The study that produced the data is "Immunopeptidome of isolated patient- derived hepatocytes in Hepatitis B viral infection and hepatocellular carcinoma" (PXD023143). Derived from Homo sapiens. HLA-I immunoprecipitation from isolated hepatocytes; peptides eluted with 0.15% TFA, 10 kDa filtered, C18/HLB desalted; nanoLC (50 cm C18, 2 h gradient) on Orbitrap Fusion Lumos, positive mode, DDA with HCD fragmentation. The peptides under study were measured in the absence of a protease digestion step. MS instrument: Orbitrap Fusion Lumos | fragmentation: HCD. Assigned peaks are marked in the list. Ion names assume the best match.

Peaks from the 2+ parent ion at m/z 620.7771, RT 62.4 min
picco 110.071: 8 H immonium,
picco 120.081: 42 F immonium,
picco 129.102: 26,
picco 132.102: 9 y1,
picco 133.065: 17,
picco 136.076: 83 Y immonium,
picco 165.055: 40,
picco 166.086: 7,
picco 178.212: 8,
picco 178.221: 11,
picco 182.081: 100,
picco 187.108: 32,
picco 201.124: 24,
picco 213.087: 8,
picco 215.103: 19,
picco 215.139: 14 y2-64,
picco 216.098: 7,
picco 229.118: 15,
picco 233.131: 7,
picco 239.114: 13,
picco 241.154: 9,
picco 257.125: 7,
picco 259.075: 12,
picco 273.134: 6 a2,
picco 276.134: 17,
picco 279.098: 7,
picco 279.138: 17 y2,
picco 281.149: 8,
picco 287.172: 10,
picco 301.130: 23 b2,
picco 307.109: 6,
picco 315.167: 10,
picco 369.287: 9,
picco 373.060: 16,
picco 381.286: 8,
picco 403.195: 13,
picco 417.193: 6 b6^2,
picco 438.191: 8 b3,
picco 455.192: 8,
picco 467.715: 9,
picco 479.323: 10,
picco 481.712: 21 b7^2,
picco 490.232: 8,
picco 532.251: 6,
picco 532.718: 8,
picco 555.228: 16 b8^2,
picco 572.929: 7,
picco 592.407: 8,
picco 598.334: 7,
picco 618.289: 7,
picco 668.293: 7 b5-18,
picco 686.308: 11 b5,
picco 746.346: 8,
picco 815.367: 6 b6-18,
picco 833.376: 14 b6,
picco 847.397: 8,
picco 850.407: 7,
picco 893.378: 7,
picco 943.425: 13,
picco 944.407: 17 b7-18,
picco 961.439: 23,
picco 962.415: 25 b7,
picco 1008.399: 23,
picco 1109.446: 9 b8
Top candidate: YHHTFFEM[Oxidation]L (confidence 0.99)
Modifications: oxidation on M8
Matched intensity: 35%
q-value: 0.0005
Protein match: Alanine--tRNA ligase, cytoplasmic (AARS1, P49588)
Location: 93-101
Neutral mass: 1239.540 Da
Probable second peptide in the scan: DVFQQQTGGVY (2+, m/z 621.29): 182.081: y1 | 215.103: b2 | 281.149: y2 | 490.232: b4 | 618.289: b5 | 746.346: b6 | 847.397: b7 | 961.439: b9